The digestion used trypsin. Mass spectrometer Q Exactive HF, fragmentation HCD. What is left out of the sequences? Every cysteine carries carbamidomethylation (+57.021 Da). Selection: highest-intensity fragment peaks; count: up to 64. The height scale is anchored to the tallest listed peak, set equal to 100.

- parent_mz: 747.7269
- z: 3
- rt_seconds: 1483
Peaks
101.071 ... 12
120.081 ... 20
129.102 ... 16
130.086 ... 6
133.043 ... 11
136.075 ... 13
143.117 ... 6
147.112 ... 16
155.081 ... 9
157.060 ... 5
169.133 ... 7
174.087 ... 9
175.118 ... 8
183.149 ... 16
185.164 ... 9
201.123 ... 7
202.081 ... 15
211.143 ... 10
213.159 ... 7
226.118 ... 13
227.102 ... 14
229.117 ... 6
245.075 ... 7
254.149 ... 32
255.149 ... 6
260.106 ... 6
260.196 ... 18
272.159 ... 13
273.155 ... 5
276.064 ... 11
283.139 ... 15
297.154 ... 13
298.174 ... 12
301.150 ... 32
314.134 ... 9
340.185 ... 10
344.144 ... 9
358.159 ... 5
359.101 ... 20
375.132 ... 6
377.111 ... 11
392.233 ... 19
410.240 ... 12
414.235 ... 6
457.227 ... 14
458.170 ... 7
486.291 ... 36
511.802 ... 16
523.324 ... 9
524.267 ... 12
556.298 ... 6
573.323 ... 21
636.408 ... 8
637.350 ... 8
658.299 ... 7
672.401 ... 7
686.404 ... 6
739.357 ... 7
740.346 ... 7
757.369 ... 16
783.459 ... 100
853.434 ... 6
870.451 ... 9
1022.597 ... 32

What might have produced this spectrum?
- NSVIDEVIVCDTIPLSPEIK [very strong]

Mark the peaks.
129.102 y1-H2O+, 130.086 y1-NH3+, 133.043 imm C(cam), 147.112 y1+, 174.087 a2+, 183.149 IP-CO internal, 185.164 VI-CO internal, 201.123 LS internal, 202.081 b2+, 211.143 IP internal, 213.159 VI internal, 227.102 PE internal, 229.117 ID internal, 245.075 DE internal, 260.106 VC internal, 260.196 y2+, 273.155 a3+, 276.064 CD internal, 283.139 b3-H2O+, 298.174 PLS internal, 301.150 b3+, 314.134 SPE internal, 340.185 PEI internal, 344.144 DEV internal, 358.159 IDE internal, 359.101 CDT-H2O internal, 375.132 VCD internal, 377.111 CDT internal, 392.233 y7++, 414.235 b4+, 457.227 VIDE internal, 486.291 y4+, 524.267 PLSPE internal, 556.298 y5-NH3+, 573.323 y5+, 637.350 PLSPEI internal, 658.299 b6+, 686.404 y6+, 739.357 b7-H2O+, 740.346 b7-NH3+, 757.369 b7+, 783.459 y7+, 853.434 b8-NH3+, 870.451 b8+